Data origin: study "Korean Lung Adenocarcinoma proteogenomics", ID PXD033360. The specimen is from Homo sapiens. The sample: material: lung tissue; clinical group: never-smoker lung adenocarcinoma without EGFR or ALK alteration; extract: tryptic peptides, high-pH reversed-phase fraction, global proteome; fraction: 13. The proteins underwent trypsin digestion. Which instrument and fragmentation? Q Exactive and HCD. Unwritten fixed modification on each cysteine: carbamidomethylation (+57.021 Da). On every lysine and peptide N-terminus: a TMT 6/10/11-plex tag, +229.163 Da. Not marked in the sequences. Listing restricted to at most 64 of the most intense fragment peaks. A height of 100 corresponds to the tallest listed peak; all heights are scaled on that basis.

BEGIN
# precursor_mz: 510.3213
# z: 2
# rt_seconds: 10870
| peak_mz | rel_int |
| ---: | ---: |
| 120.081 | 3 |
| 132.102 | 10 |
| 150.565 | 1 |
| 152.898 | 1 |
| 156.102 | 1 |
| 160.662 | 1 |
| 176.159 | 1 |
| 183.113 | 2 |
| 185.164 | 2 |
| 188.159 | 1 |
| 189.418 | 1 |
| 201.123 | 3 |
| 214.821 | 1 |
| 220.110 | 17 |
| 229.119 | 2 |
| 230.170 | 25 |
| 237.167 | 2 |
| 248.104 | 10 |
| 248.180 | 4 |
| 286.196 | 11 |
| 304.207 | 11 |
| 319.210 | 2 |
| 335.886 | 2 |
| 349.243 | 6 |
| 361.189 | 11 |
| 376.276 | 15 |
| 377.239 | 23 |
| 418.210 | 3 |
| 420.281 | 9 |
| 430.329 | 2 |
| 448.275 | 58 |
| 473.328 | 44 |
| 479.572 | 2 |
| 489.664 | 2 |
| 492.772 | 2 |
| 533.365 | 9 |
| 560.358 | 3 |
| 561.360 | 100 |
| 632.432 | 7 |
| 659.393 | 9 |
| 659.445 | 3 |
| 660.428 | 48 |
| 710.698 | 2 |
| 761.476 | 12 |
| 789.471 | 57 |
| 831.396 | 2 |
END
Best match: FALVEVI - 0.98
Chemical formula: C47[13C]4H83N8[15N]O12
Calculated monoisotopic mass: 1018.6266 Da
Mass error: +1.4 ppm
Share of listed intensity explained: 69%
Backbone bonds with an ion: 6 of 6
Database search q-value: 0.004
Species: Homo sapiens
Observed mass: 1018.628 Da
Cleavage: one end was not made by the enzyme
Stretches of unproven order: none
Fragment annotation:
mz,ion
120.081,immonium F
132.102,y1+
201.123,internal VE-CO
229.119,internal VE
230.170,cleaved tag
349.243,a1+
377.239,b1+
420.281,a2+
448.275,b2+
533.365,a3+
561.360,b3+
632.432,a4+
660.428,b4+
761.476,a5+
789.471,b5+